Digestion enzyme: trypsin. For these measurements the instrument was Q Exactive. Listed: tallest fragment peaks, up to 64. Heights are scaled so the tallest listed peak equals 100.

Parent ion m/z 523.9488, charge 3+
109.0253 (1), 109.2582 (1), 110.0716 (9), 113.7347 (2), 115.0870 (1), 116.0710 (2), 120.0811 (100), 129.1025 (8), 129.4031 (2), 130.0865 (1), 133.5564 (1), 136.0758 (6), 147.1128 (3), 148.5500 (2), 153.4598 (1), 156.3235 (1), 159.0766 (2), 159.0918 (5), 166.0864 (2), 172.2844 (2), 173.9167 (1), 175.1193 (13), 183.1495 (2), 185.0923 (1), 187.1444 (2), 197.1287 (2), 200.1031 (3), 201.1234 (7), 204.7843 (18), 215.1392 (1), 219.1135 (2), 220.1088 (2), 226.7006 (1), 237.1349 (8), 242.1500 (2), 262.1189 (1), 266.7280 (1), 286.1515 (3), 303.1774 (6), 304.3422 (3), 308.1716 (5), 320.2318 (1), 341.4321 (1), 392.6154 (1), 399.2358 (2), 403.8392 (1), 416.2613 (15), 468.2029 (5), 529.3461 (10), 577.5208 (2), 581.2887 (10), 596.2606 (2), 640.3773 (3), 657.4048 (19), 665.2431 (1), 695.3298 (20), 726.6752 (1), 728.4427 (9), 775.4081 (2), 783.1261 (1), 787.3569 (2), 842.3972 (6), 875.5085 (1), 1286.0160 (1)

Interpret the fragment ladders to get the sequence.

The neutral mass of the precursor (m/z 523.9488, 3+) is 1568.825 Da.

y series, read from the C-terminus, starting from water plus a proton (19.018):
y1 175.1193: +156.1015 = R
y2 303.1774: +128.0581 = Q
y3 416.2613: +113.0839 = L/I
y4 529.3461: +113.0848 = L/I
y5 657.4048: +128.0587 = Q
y6 728.4427: +71.0379 = A
y7 875.5085: +147.0658 = F
Spacing between the final y ion and MH+: 694.32 = unidentified residues

Reading the b ions from the N-terminus, with a proton (1.007) as the start:
b2 237.1349: +236.1276 = a gap, perhaps H + V
b3 308.1716: +71.0367 = A
b(n) 468.2029: +160.0313 = tentatively C(+57.02)
b(n) 581.2887: +113.0858 = L/I
b(n) 695.3298: +114.0411 = N
b(n) 842.3972: +147.0674 = F

The steps fix <gap 236.1276>A<gap 160.0313>LNFAQLLQR, where a mass stands for residues that they leave open. Any L could be I.

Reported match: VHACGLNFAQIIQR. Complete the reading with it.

The gap of 236.1276 is VH, calculated 236.127.
The gap of 160.0313 is CG, calculated 160.031.
Whole peptide: calculated 1568.825 Da, measured 1568.825.

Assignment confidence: 99%
Explained peaks: [(110.0716, "immonium H"), (120.0811, "immonium F"), (175.1193, "y1+"), (200.1031, "int AQ"), (219.1135, "int FA"), (237.1349, "b2+"), (242.1500, "int QI"), (262.1189, "int NF"), (286.1515, "y2-NH3+"), (303.1774, "y2+"), (308.1716, "b3+"), (399.2358, "y3-NH3+"), (416.2613, "y3+"), (468.2029, "b5+"), (529.3461, "y4+"), (581.2887, "b6+"), (640.3773, "y5-NH3+"), (657.4048, "y5+"), (695.3298, "b7+"), (728.4427, "y6+"), (842.3972, "b8+"), (875.5085, "y7+")]